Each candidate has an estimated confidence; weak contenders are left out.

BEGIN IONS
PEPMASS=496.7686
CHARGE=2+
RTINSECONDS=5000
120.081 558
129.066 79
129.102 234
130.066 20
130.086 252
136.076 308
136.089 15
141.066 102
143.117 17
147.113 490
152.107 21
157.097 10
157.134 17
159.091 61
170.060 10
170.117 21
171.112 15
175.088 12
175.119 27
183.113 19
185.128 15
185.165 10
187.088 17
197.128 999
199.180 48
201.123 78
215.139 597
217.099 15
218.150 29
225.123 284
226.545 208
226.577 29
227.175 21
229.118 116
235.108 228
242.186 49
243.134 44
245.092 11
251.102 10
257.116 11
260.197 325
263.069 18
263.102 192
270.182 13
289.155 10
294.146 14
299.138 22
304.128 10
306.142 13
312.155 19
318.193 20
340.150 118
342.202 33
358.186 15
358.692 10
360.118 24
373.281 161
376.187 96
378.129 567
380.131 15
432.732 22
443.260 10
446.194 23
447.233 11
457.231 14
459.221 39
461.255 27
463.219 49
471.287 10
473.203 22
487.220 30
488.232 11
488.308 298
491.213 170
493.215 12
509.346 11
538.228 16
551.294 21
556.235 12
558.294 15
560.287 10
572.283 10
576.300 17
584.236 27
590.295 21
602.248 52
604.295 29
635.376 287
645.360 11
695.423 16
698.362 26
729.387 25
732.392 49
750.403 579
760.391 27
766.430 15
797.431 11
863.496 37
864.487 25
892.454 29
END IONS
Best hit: ELDFDLLK (very strong)
Elemental formula: C46H73N9O15 | Calculated mass: 991.5226 Da | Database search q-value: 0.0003 | From protein: Phosphoribosylformylglycinamidine cyclo-ligase (Ferpe_1969, H9UES4) | Location: 219-226 | Species: Fervidobacterium pennivorans | Neutral mass: 991.523 Da | Order not shown by the fragments: E1-L2
Annotated peaks: 215.139 = a(2) | 750.403 = y(6) | 378.129 = DFD internal | 120.081 = Imm-F | 147.113 = y(1) | 260.197 = y(2) | 488.308 = y(4) | 635.376 = y(5) | 225.123 = b(2)-H2O | 130.086 = y(1)-NH3 | 129.102 = y(1)-H2O | 235.108 = DF-CO internal | 263.102 = DF internal | 491.213 = LDFD internal | 373.281 = y(3) | 340.150 = b(3)-H2O | 229.118 = LD internal | 376.187 = LDF internal | 201.123 = LD-CO internal | 602.248 = b(5)-H2O | 732.392 = y(6)-H2O | 242.186 = y(2)-H2O | 199.180 = LL-CO internal | 243.134 = b(2) | 342.202 = DLL internal | 487.220 = b(4)-H2O | 227.175 = LL internal | 318.193 = y(5)++

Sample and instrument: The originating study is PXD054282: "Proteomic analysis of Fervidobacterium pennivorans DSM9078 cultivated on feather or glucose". Sample organism: Fervidobacterium pennivorans DSM 9078. Proteins were digested with trypsin. For these measurements the instrument was Orbitrap Exploris 480.